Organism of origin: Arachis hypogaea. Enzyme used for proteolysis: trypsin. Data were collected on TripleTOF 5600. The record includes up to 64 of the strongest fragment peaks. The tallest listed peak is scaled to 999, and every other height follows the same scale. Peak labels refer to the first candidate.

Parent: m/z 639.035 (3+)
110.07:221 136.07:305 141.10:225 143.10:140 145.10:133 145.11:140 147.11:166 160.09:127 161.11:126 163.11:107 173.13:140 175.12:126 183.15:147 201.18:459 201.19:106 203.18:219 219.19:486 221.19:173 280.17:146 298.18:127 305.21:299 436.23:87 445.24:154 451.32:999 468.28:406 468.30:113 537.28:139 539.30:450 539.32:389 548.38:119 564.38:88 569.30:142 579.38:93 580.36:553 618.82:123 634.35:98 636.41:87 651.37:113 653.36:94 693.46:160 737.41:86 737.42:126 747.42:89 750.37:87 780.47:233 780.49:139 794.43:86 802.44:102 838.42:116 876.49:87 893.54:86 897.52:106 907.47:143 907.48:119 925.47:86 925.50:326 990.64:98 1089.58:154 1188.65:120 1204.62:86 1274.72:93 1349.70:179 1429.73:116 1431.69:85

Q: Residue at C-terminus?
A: K, that is, lysine.

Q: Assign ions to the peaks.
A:
136.07	imm Y
280.17	int(SPL-H2O)
298.18	int(SPL)
451.32	y1
468.28	b1
539.32	b2
580.36	y2
737.41	b4
780.47	y4
907.48	b6-H2O
925.50	b6

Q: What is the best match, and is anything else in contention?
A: {"[iTRAQ8plex]-YAPTTSPLSIEK[iTRAQ8plex]": "confident"}

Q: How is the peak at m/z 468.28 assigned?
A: The ion b1 accounts for m/z 468.28: the first residue (Y), charge 1+.

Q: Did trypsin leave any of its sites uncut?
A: There are none.

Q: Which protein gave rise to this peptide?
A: Glutathione peroxidase (Ahy_B03g064099, A0A444ZYV6), residues 1199 to 1210 (other genes whose proteins hold it: 1).

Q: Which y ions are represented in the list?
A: y1, y2 and y4.